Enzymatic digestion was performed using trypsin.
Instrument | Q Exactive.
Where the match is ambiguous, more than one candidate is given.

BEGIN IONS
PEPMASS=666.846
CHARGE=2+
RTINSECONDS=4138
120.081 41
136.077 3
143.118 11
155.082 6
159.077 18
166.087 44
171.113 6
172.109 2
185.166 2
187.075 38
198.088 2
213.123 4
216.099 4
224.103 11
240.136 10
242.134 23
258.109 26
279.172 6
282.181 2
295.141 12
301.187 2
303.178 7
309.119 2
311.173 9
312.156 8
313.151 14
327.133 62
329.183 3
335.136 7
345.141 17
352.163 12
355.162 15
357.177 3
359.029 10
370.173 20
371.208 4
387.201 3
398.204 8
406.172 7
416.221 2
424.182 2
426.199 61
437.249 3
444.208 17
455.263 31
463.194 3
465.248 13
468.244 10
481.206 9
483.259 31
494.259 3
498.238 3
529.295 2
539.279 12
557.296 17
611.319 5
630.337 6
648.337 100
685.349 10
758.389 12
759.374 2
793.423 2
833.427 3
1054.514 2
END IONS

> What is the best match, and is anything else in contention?
  DAASVLQPGSAGLF	secure

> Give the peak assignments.
120.081 = immonium F, 143.118 = internal-GL-CO, 155.082 = internal-PG, 159.077 = a2, 166.087 = y1, 171.113 = internal-GL, 187.075 = b2, 198.088 = internal-GSA-H2O, 216.099 = internal-GSA, 258.109 = b3, 279.172 = y2, 313.151 = internal-PGSA, 327.133 = b4-H2O, 329.183 = internal-AASV, 345.141 = b4, 370.173 = internal-QPGS, 426.199 = b5-H2O, 444.208 = b5, 483.259 = internal-PGSAGL, 494.259 = y5, 539.279 = b6-H2O, 557.296 = b6, 630.337 = y7-H2O, 648.337 = y7, 685.349 = b7, 758.389 = y8-H2O, 759.374 = y8-NH3, 1054.514 = b12

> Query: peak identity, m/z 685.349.
m/z 685.349 represents b7, namely the first 7 residues (DAASVLQ), charge 1+.

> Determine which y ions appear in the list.
y1, y2, y5 and y7.